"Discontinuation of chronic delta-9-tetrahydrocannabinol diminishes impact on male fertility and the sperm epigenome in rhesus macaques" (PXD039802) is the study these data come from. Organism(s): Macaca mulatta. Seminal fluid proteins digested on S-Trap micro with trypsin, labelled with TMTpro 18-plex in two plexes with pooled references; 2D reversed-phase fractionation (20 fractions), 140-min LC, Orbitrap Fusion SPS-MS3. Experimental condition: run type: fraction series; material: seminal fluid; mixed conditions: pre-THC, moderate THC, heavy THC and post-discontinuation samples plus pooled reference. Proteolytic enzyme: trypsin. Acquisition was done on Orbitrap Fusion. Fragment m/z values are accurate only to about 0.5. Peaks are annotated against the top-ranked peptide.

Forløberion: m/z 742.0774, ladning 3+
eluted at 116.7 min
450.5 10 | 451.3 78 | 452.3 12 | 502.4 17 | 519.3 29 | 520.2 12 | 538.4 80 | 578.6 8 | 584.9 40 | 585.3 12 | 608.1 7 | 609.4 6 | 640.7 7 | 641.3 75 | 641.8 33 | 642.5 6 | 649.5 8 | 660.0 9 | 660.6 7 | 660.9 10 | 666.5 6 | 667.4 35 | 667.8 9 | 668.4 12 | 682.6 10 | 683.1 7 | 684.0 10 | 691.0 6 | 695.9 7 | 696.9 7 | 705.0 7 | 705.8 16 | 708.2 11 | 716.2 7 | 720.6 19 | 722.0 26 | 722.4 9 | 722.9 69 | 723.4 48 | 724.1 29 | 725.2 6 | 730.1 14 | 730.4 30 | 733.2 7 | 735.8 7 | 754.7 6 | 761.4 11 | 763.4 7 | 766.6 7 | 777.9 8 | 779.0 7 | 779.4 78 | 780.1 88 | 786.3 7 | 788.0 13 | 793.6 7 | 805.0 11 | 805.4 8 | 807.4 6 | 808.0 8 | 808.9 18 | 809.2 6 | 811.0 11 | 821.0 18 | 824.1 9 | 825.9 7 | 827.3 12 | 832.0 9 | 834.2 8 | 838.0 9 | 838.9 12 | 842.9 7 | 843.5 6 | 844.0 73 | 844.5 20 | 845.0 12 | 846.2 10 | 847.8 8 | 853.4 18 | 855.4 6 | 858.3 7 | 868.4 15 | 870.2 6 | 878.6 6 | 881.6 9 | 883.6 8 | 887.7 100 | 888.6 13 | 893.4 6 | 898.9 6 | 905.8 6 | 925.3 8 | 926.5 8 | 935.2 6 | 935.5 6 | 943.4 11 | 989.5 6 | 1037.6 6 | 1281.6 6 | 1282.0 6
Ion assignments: 451.3 -> y1; 519.3 -> b8++; 538.4 -> y2; 584.9 -> b9++; 641.3 -> b10++; 649.5 -> y9-H2O++ or y3-H2O; 667.4 -> y3; 722.9 -> b11++; 779.4 -> b12++; 843.5 -> y13++; 887.7 -> b14++; 926.5 -> y5-NH3; 943.4 -> y5; 1037.6 -> b8; 1281.6 -> b10
Peptide: [TMTpro]-FSLDAAAGMLYLESK[TMTpro] (99%)
PTMs: a TMTpro tag on the N-terminus and a TMTpro tag on K15
Chemical formula: C89[13C]14H164N18[15N]4O29S
Monoisotopic mass: 2223.2106 Da
Error: -0.1 ppm
Matched intensity: 37%
Bonds covered: 8 of 14